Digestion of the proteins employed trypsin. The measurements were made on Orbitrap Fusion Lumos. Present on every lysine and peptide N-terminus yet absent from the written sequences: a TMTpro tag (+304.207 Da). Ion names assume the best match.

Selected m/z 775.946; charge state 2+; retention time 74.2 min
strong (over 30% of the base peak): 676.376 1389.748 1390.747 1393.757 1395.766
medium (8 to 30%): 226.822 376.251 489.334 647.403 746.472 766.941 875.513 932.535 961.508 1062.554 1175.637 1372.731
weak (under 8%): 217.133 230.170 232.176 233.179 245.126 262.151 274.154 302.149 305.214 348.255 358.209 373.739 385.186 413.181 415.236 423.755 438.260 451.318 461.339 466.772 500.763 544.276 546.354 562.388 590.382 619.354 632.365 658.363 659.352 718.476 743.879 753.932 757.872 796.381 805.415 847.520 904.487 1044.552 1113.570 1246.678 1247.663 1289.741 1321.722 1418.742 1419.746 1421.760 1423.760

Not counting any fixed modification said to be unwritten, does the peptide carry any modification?
No, none.

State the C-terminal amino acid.
It is arginine (R).

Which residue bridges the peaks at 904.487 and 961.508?
With a residue mass of 57.021, glycine (G) matches the gap of 57.021.

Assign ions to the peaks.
{"262.151": "y(2)", "619.354": "y(5)", "676.376": "y(6)", "805.415": "y(7)", "904.487": "y(8)", "961.508": "y(9)", "1062.554": "y(10)", "1175.637": "y(11)", "376.251": "b(1)", "489.334": "b(2)", "590.382": "b(3)", "647.403": "b(4)", "746.472": "b(5)", "875.513": "b(6)", "932.535": "b(7)", "1289.741": "b(10)", "245.126": "y(2)-17", "358.209": "y(3)-17", "658.363": "y(6)-18", "659.352": "y(6)-17", "1044.552": "y(10)-18", "348.255": "a(1)", "461.339": "a(2)", "562.388": "a(3)", "718.476": "a(5)", "847.520": "a(6)", "766.941": "precursor-18^2", "302.149": "GPF internal", "415.236": "GPFL internal", "305.214": "intact tag"}

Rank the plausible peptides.
ALTGVEGPFLSR, very strong, 99%

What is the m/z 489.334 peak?
The signal at m/z 489.334 corresponds to b(2), namely the first 2 residues (AL), charge 1+.

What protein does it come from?
Tol-Pal system protein TolB (tolB, Q6MRB2), residues 172 to 183.

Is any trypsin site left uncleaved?
No missed cleavages.